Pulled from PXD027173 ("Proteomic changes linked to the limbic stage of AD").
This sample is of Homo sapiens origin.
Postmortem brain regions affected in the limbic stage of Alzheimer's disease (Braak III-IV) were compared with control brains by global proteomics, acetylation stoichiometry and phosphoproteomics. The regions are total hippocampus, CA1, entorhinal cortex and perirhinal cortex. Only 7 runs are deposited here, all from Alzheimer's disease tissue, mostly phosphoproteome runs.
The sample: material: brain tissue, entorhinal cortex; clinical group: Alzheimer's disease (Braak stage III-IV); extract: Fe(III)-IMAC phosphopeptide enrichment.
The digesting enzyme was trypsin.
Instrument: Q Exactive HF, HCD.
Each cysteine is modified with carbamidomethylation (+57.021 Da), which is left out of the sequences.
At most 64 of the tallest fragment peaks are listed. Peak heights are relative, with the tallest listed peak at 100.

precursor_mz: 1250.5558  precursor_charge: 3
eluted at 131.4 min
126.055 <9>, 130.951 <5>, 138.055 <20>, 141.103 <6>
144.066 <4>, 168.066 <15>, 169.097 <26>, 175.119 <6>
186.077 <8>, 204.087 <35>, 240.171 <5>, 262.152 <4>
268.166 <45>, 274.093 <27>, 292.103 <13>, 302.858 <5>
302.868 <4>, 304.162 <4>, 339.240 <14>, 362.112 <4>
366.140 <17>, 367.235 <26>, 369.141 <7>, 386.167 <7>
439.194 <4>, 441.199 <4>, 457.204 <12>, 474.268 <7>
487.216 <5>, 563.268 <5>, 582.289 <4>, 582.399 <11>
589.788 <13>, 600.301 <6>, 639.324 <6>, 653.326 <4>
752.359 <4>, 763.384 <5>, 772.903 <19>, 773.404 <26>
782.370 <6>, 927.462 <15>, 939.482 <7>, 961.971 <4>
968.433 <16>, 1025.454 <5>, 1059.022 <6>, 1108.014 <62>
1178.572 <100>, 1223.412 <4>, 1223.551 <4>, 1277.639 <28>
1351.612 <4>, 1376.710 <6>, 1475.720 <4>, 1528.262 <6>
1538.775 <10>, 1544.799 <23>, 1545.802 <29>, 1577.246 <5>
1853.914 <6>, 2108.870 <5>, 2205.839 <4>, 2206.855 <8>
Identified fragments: {"1178.572": "y10", "268.166": "internal-APV", "1545.802": "y14 M+1", "1277.639": "y11", "367.235": "internal-VPAV", "773.404": "y14++ M+1", "1544.799": "y14", "772.903": "y14++", "968.433": "b9", "589.788": "y10++", "457.204": "b4", "2206.855": "b21 M+1", "369.141": "b3-NH3", "474.268": "y4", "386.167": "b3", "175.119": "y1", "782.370": "b7", "639.324": "y11++", "1376.710": "y12", "1025.454": "b10", "752.359": "y6", "653.326": "b6", "2205.839": "b21", "1351.612": "b14", "441.199": "internal-PVED", "304.162": "y2", "439.194": "b4-H2O", "1223.551": "b12"}
Candidates:
1. QEQAPVEDAGPTGANEDDS[+79.9663]DVPAVVPLSEYDAVER (98%)
Theoretical neutral mass: 3748.6265 Da | Mass error: +5.1 ppm | Explained intensity: 52% | Cleavages seen: 16 of 34 | Source protein: A-kinase anchor protein 12 (AKAP12, Q02952) | Location: 823-857 | Taxon: Homo sapiens | Stretches of unproven order: Q1-Q3, P5-V6, D8-A9, P11-T12, G13-A14, N15-V21, P22-A23, P26-E29, Y30-D31, A32-V33